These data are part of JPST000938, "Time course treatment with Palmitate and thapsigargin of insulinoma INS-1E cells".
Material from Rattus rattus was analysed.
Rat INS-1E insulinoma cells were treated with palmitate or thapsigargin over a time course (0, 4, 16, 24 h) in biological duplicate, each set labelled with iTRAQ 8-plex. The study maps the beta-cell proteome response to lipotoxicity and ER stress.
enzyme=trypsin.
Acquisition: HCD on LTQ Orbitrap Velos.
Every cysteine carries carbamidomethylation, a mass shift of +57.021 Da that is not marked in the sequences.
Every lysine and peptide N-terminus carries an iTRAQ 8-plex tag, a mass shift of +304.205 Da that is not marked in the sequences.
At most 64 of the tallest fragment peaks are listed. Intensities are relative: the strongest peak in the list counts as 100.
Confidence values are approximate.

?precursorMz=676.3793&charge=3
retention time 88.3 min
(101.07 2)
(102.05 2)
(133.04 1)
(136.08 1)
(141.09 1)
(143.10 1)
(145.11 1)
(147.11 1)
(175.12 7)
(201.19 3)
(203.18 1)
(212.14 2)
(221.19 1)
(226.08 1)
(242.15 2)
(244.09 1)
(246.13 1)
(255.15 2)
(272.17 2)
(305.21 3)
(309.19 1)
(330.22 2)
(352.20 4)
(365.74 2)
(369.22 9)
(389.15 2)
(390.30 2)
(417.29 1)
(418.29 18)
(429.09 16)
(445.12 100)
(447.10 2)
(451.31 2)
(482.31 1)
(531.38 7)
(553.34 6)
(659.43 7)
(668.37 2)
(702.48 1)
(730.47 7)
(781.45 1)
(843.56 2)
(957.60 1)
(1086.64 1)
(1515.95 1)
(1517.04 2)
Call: IIQALNECLDALPPR [very high, 99%]
Modifications: only the fixed ones
Molecular formula: C82[13C]7H151N24[15N]O26S
Intensity explained: 38%
Bond coverage: 14 of 14
Precursor neutral mass: 2026.116 Da
Residues whose order the peaks leave open: none
Assigned peaks: 418.29 [b(1)], 369.22 [y(3)], 659.43 [b(3)], 175.12 [y(1)], 531.38 [b(2)], 730.47 [b(4)], 553.34 [y(5)], 352.20 [y(3)-NH3], 305.21 [intact tag], 668.37 [y(6)], 390.30 [a(1)], 101.07 [immonium Q], 389.15 [internal-CLD], 255.15 [y(2)-NH3], 102.05 [immonium E], 272.17 [y(2)], 843.56 [b(5)], 957.60 [b(6)], 482.31 [y(4)], 133.04 [immonium C(cam)], 781.45 [y(7)], 702.48 [a(4)], 1086.64 [b(7)]